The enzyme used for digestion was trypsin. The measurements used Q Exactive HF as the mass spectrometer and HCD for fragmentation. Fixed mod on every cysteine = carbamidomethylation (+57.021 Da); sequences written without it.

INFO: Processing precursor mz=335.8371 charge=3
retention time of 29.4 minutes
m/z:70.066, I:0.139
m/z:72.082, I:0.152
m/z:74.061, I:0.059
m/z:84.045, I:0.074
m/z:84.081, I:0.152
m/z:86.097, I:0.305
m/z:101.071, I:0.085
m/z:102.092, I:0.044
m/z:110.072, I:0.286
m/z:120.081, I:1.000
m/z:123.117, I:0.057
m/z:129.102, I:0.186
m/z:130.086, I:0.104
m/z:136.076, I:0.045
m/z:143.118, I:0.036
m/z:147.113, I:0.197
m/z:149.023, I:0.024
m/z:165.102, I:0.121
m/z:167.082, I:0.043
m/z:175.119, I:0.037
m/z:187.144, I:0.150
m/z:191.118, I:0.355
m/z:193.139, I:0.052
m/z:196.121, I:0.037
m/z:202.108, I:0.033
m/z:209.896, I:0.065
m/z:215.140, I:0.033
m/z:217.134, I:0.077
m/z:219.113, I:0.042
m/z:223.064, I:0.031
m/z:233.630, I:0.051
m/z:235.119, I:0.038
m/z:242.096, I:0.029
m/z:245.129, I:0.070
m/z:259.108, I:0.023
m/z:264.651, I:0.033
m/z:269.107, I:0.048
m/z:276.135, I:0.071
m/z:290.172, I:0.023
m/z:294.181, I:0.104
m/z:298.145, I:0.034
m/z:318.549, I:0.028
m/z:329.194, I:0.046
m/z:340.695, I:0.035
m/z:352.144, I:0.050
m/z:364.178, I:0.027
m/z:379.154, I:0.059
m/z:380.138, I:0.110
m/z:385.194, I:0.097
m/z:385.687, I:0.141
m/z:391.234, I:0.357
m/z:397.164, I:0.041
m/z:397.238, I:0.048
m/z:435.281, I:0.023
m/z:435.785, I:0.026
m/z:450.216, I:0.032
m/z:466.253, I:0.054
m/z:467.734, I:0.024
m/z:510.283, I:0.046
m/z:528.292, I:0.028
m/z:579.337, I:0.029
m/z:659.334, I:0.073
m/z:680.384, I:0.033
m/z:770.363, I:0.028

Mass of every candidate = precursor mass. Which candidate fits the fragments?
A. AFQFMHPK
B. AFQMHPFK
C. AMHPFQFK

B; AFQMHPFK. b and y ion matches: 6 for A, 10 for B and 4 for C.

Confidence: 99%
Peaks accounted for: 70.07 P immonium, 74.06 y1^2, 84.05 Q-NH3 immonium, 84.08 K-NH3 immonium, 101.07 Q immonium, 110.07 H immonium, 120.08 F immonium, 129.10 y1-H2O, 130.09 y1-NH3, 147.11 y1, 191.12 a2, 196.12 y3^2, 217.13 int(PF-CO), 219.11 b2, 235.12 int(HP), 245.13 int(PF), 264.65 y4^2, 269.11 int(MH), 276.14 int(FQ), 294.18 y2, 385.69 y6-NH3^2, 391.23 y3, 397.16 int(QMH), 467.73 y7^2, 510.28 y4-H2O, 528.29 y4, 659.33 y5, 770.36 y6-NH3